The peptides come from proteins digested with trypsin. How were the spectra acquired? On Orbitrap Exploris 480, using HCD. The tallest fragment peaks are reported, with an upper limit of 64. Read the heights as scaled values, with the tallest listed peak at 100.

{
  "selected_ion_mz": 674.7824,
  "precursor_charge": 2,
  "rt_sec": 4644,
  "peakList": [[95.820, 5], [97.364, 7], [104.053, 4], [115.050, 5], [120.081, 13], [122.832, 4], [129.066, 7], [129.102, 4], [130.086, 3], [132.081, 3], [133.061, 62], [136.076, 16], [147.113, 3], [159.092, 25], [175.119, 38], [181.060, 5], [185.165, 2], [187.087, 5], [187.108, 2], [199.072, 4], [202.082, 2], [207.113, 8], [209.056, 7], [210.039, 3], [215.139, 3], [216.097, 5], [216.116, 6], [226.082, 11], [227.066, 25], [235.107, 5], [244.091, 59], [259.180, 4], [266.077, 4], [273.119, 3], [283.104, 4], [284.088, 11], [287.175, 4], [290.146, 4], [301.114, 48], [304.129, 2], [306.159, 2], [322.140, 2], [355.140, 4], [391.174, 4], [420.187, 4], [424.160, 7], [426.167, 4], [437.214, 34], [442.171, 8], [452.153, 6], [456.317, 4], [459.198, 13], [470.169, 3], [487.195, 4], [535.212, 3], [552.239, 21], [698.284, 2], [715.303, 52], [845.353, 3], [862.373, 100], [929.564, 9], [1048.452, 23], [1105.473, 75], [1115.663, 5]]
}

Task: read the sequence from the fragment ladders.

Taking the precursor at m/z 674.7824 with its charge of 2+, we get a neutral mass of 1347.550 Da.

y series, C-terminal end first, starting from the mass of water plus a proton (19.018):
y1 175.119: +156.101 = R
y2 290.146: +115.027 = D
y3 437.214: +147.068 = F
y4 552.239: +115.025 = D
y5 715.303: +163.064 = Y
y6 862.373: +147.070 = F
y7 1048.452: +186.079 = W
y8 1105.473: +57.021 = G
The last y ion falls 243.08 short of MH+, which corresponds to a gap (could be D + Q, or E + N, or G + W, in either order)

The b-ion series, read from the N-terminus, with a start of 1.007 (one proton):
b2 244.091: +243.084 = a gap (could be D + Q, or E + N, or G + W, in either order)
b3 301.114: +57.023 = G
b4 487.195: +186.081 = W

Sequence with mass gaps: (243.084 Da)GWFYDFDR.

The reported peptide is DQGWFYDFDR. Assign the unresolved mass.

DQ accounts for the 243.084 gap (calc. 243.086).
Calculated mass 1347.552 Da; observed 1347.550 Da.

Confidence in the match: 99%
Peak identities: y1 = 175.119 | y2 = 290.146 | y3 = 437.214 | y4 = 552.239 | y5 = 715.303 | y6 = 862.373 | y7 = 1048.452 | y8 = 1105.473 | b2 = 244.091 | b3 = 301.114 | b4 = 487.195 | y3-NH3 = 420.187 | y4-NH3 = 535.212 | y5-NH3 = 698.284 | y6-NH3 = 845.353 | b2-H2O = 226.082 | b2-NH3 = 227.066 | b3-H2O = 283.104 | b3-NH3 = 284.088 | b4-NH3 = 470.169 | a2 = 216.097 | a3 = 273.119 | a4 = 459.198 | internal GWF = 391.174 | internal FYD = 426.167 | immonium F = 120.081 | immonium Y = 136.076 | immonium W = 159.092